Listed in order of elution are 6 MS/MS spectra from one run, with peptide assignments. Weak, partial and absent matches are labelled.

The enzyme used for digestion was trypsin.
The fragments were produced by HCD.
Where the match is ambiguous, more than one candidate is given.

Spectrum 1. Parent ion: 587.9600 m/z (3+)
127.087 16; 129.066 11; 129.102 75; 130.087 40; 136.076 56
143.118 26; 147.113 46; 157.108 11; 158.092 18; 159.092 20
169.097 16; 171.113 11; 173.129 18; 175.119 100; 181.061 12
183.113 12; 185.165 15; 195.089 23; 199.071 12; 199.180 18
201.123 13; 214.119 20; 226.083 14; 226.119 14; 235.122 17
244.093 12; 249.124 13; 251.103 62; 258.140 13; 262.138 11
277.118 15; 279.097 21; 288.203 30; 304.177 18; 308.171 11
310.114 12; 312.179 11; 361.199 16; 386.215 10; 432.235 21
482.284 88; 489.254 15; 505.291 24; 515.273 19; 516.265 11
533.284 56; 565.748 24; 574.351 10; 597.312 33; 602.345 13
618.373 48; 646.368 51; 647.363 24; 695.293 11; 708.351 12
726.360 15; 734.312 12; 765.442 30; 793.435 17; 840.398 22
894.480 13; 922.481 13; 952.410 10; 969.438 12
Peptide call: RFQTLFENEN(+0.98)GHIR
Posterior probability: 0.99
Modified residues: deamidation on N10
Molecular formula: C77H116N24O24
Bonds covered: 11 of 13
Order taken from the database: R1-F2, G11-H12
Fragment ions:
- y1, 175.12
- y4, 482.28
- b4, 533.28
- b5, 646.37
- a5, 618.37
- y5, 597.31
- y2, 288.20
- a6, 765.44
- a4, 505.29
- y7, 840.40
- b3, 432.24
- b4-H2O, 515.27
- y1-NH3, 158.09
- b2, 304.18
- b6, 793.44
- y6, 726.36
- b7, 922.48
- b4-H2O++, 258.14
- a7, 894.48
- y8, 969.44
- internal N(+0.98)GH, 310.11
- internal GHI, 308.17
- y1-H2O, 157.11
- y8-NH3, 952.41

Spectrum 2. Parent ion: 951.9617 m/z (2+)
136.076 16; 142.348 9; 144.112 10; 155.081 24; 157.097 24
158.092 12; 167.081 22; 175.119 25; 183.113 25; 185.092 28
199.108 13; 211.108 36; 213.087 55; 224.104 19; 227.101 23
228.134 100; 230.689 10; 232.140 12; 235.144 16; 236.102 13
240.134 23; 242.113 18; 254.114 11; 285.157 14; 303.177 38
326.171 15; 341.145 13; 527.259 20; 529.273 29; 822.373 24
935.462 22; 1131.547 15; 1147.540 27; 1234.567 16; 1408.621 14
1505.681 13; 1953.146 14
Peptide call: LNIGPSSSPDIYNP(+15.99)EAGR
Posterior probability: 0.25
Fragment ions:
- b2, 228.13
- internal PD, 213.09
- y3, 303.18
- b2-NH3, 211.11
- internal PS, 185.09
- y10, 1147.54
- y1, 175.12
- internal GP, 155.08
- y7, 822.37
- internal PS-CO, 157.10
- y8, 935.46
- internal PS-H2O, 167.08
- y5-H2O, 527.26
- internal GPS-H2O, 224.10
- internal GPS, 242.11
- y11, 1234.57
- imm Y, 136.08
- internal PDI, 326.17
- internal NIG, 285.16
- y13, 1408.62
- y14, 1505.68
- y2, 232.14
- y1-NH3, 158.09

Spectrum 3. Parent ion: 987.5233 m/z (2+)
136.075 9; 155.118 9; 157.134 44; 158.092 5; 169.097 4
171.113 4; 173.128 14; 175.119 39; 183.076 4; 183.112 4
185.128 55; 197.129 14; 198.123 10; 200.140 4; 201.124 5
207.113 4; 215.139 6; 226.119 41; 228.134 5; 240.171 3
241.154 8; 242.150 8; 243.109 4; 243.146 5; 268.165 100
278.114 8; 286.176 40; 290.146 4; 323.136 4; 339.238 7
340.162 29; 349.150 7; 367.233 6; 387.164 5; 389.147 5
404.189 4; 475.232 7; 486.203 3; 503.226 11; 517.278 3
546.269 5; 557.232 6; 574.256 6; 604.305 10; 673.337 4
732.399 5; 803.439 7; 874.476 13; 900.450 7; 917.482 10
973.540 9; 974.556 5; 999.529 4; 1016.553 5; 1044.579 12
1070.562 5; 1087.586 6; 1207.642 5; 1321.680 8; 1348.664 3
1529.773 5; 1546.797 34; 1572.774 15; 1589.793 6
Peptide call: no peptide assigned

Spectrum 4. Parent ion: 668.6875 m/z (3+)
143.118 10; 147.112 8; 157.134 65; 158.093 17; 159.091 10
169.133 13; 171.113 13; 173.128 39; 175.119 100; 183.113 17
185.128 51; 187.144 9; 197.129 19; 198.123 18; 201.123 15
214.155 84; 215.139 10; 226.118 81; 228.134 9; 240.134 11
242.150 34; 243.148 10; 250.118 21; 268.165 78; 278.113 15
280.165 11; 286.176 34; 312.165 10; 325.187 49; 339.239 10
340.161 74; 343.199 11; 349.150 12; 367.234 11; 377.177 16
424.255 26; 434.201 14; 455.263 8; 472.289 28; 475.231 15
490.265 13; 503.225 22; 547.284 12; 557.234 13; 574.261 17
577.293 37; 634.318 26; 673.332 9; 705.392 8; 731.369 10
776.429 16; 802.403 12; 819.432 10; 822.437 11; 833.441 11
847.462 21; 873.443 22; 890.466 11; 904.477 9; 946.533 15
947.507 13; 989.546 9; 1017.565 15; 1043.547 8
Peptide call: no peptide assigned

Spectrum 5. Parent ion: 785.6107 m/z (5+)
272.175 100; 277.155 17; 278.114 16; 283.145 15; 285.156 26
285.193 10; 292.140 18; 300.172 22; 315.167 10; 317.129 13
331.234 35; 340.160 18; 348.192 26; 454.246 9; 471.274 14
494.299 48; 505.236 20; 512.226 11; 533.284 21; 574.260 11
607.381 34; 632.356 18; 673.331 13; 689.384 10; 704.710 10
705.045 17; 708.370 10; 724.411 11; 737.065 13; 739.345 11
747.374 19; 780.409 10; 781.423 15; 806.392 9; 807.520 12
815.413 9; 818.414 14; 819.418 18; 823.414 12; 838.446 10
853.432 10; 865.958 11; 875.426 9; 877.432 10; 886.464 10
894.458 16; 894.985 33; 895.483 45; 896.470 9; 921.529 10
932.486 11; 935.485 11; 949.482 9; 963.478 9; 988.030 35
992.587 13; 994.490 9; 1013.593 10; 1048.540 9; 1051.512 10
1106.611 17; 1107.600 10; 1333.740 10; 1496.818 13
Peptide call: WLK(+114.03)LSAEHGSLHKNTMFVPHYNLNANSIIYALK
Posterior probability: 0.25
Alternative assignments: WLKLSAEHGSLHK(+114.03)NTMFVPHYNLNANSIIYALK, 0.10
Fragment ions under the best match:
- a2, 272.18
- y4, 494.30
- y3, 331.23
- y5, 607.38
- internal IYA, 348.19
- b2, 300.17
- y10, 1106.61
- y13, 1496.82
- y9, 992.59
- y19+++, 737.07
- b5-H2O, 724.41
- internal PHYN, 512.23
- y15++, 865.96
- y12, 1333.74
- y8, 921.53
- internal NSI, 315.17

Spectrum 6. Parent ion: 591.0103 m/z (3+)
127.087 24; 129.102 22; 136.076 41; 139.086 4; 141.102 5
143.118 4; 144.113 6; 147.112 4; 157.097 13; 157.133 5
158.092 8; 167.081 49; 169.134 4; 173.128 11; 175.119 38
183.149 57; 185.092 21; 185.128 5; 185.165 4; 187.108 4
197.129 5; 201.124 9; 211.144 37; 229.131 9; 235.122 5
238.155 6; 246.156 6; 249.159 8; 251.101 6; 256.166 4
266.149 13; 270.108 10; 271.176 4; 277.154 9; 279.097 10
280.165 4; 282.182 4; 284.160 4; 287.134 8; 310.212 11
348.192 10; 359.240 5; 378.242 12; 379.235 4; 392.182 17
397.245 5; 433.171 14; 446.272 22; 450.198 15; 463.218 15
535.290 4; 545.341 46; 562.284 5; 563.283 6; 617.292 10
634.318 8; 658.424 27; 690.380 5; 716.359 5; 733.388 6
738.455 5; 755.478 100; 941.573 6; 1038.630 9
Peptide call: K(+43.01)DYLAVPSVPLVSLAR
Posterior probability: 0.65
Alternative assignments: (+43.01)-KDYLAVPSVPLVSLAR, 0.25
Fragment ions under the best match:
- y7, 755.48
- internal PL-CO, 183.15
- internal PS-H2O, 167.08
- y5, 545.34
- imm Y, 136.08
- y1, 175.12
- internal PL, 211.14
- y6, 658.42
- y4, 446.27
- internal PS, 185.09
- internal DYL, 392.18
- b3, 450.20
- internal DYLA, 463.22
- b3-NH3, 433.17
- internal VPS-H2O, 266.15
- internal PS-CO, 157.10
- y7++, 378.24
- internal SL-CO, 173.13
- internal VPL, 310.21
- internal DY, 279.10
- b2-NH3, 270.11
- b5-NH3, 617.29
- internal YLA, 348.19
- internal YL, 277.15
- y10, 1038.63
- y2-NH3, 229.13
- internal SL, 201.12
- y1-NH3, 158.09
- b5, 634.32
- internal YL-CO, 249.16
- b2, 287.13
- a1, 144.11
- y9, 941.57
- y2, 246.16
- b4, 563.28
- b6, 733.39
- internal DY-CO, 251.10
- internal VP, 197.13
- b6-NH3, 716.36
- internal LA, 185.13
- y3, 359.24
- y7-NH3, 738.46
- internal SVPL, 397.25
- internal LA-CO, 157.13
- internal SV, 187.11
- a4, 535.29
- internal VPS, 284.16
- internal VP-CO, 169.13